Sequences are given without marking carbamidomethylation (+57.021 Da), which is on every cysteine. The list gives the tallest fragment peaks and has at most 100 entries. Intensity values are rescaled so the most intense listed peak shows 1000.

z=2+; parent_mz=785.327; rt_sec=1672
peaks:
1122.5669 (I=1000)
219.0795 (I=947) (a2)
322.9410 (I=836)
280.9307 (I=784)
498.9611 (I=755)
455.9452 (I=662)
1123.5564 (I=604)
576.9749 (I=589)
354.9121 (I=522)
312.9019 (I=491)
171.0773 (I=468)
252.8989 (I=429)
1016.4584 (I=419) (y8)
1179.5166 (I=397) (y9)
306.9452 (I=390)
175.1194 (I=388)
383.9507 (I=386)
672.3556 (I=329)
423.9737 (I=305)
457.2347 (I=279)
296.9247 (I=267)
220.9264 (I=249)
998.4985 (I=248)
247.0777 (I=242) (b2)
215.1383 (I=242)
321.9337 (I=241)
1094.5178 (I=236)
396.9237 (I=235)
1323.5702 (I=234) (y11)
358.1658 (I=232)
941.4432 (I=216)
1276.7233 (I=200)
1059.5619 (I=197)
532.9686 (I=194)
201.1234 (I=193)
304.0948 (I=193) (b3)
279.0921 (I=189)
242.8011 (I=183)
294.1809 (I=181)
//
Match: DMGSYDYDAYELK
Assignment confidence: good
Molecular formula: C69H96N14O26S
Bonds covered: 4 of 12
Neutral mass: 1568.639 Da
Order taken from the database: D1-M2, D6-K13

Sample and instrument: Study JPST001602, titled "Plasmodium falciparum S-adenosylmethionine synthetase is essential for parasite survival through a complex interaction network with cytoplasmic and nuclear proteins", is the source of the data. Biotin labelling (50 µM); streptavidin bead enrichment; SP3 tryptic digestion; nanoLC on HSS-T3 C18 with a 40-min gradient; Orbitrap Exploris 480 positive-mode DDA Top10; label-free quantification in MaxQuant; three technical replicates. Sample conditions: organism: Plasmodium falciparum; strain: NF54; extract: streptavidin pull-down of biotinylated proteins; method: nanoLC-MS/MS Orbitrap Exploris 480 DDA positive mode. Digestion: trypsin. Spectra were acquired by HCD fragmentation.